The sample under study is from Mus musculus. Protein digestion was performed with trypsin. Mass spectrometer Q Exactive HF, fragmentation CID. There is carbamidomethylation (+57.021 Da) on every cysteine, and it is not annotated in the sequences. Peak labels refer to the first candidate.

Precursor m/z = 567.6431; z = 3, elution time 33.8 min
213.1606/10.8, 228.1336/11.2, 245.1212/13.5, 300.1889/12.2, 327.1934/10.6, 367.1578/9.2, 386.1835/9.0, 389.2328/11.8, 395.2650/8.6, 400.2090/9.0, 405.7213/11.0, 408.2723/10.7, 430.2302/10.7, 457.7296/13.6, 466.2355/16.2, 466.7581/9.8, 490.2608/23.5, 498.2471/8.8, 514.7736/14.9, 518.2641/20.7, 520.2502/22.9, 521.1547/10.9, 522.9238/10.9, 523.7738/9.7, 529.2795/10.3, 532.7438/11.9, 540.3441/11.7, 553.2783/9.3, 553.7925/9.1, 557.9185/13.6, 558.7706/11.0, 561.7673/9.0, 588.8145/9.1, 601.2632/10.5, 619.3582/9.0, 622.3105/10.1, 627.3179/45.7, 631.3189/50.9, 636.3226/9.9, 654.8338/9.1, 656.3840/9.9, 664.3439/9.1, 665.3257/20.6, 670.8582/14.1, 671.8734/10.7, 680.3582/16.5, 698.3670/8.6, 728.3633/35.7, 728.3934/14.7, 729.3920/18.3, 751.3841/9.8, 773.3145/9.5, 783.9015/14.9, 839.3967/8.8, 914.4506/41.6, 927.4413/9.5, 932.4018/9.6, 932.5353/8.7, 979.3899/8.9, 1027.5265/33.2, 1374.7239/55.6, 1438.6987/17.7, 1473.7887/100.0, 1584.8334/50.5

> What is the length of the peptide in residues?
It has 14 residues.

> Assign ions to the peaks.
490.2608 (y4+), 627.3179 (y5+ +H), 728.3633 (y6+ +T), 914.4506 (y7+ +W), 457.7296 (y7++), 1027.5265 (y8+ +L), 631.3189 (y10++ +SF), 1374.7239 (y11+ +L), 1473.7887 (y12+ +V), 228.1336 (b2+ +VQ), 622.3105 (y10-H2O++), 728.3934 (y12-H2O++), 1584.8334 (y13-NH3+), 656.3840 (b6-H2O+), 213.1606 (internal VL), 300.1889 (internal VLS)

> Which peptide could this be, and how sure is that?
VQVLSFLWTHTQNK, probability 99%

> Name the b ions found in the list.
b2.